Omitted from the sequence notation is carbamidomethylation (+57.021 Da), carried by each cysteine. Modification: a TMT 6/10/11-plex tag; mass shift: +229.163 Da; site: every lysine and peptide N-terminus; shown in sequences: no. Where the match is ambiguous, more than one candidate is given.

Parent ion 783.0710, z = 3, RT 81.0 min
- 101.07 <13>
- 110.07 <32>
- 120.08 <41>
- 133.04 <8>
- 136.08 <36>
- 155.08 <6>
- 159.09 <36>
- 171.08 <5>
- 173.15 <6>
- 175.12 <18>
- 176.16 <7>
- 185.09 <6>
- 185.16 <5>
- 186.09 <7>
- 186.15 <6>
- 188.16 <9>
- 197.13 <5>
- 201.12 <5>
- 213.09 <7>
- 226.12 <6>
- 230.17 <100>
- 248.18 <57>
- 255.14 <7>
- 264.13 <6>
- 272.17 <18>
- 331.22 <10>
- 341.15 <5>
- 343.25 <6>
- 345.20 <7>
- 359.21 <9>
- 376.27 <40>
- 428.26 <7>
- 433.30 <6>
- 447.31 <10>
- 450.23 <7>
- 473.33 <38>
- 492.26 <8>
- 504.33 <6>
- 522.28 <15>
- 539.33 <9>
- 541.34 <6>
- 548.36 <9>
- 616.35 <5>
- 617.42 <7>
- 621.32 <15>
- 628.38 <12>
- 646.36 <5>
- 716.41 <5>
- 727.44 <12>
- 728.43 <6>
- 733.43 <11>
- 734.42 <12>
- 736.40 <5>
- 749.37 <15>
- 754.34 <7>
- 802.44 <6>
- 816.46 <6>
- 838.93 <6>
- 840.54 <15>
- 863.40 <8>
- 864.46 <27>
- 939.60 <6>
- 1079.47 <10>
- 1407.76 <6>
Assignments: y1 = 175.12, y2 = 272.17, y4 = 428.26, y5 = 541.34, y6 = 628.38, y7 = 727.44, y8 = 840.54, y9 = 939.60, b1 = 345.20, b2 = 492.26, b4 = 749.37, b5 = 863.40, b7 = 1079.47, y2-NH3 = 255.14, imm Q = 101.07, imm F = 120.08, whole tag = 230.17
Interpretation: DFEQNTDGSGQVIVSIGVPR (prob. 99%)
Modifications: only the fixed ones; Molecular formula: C98[13C]4H164N27[15N]O35; Calculated monoisotopic mass: 2346.2018 Da; Precursor error: -4.5 ppm; Cleavages seen: 13 of 19; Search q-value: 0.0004; Neutral mass: 2346.191 Da

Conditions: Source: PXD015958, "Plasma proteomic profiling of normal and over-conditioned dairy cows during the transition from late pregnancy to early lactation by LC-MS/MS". The sample was taken from Bos taurus. Sample conditions: strain: Holstein; material: blood plasma. Proteolysis was carried out with trypsin. Instrument used: Q Exactive Plus.